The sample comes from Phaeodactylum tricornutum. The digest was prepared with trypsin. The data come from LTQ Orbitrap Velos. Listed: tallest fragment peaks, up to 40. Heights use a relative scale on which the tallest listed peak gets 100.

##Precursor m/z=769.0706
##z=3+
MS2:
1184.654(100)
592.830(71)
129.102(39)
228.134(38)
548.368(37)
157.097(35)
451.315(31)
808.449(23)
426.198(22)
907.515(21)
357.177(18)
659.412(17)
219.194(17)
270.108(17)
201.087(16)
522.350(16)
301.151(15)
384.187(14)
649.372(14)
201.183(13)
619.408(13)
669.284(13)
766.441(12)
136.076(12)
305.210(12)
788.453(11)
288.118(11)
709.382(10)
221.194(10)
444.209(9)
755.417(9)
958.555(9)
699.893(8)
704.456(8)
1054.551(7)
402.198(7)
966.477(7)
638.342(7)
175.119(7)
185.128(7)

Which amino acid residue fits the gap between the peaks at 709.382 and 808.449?
That is a gap of 99.067, so it matches valine (V) (residue mass 99.068).

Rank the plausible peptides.
[iTRAQ8plex]-FADAVVM[Oxidation]GDEAIM[Oxidation]APK[iTRAQ8plex]
Assignment confidence: 99%
Not ruled out: none

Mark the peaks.
whole tag = 305.210, internal ADAV = 357.177, y1 = 451.315, y2 = 548.368, y3 = 619.408, b3 = 638.342, b4 = 709.382, y4 = 766.441, b5 = 808.449, b6 = 907.515, b7 = 1054.551